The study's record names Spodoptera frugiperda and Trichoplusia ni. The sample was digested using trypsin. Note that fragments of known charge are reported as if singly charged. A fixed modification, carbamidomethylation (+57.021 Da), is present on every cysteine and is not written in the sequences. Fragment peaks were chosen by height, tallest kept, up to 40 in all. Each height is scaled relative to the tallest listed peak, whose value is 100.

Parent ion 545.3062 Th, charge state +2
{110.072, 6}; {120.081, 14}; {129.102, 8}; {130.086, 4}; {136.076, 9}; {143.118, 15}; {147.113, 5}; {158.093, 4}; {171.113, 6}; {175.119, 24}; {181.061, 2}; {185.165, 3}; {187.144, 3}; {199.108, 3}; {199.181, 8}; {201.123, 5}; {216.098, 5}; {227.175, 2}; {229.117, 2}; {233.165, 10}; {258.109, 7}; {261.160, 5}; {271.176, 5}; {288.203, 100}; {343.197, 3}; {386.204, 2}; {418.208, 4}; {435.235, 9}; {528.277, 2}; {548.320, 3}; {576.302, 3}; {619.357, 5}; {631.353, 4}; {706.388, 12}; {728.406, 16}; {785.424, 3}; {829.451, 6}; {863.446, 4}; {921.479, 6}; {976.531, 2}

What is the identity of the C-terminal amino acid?
R, arginine.

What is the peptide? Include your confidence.
IFTPTNQIR
ID confidence: 99%

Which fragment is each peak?
175.119	y1 +R
288.203	y2 +I
631.353	y5 +TNQ
728.406	y6 +P
829.451	y7 +T
976.531	y8 +F
261.160	b2 +IF
158.093	y1-NH3
271.176	y2-NH3
233.165	a2
171.113	internal-TP-CO
199.108	internal-TP
216.098	internal-TN
120.081	imm F

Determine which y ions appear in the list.
y1, y2, y5, y6, y7 and y8.

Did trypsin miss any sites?
None present.

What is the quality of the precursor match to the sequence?
Calculation gives m/z 545.3062, hence an error of 0.0 ppm.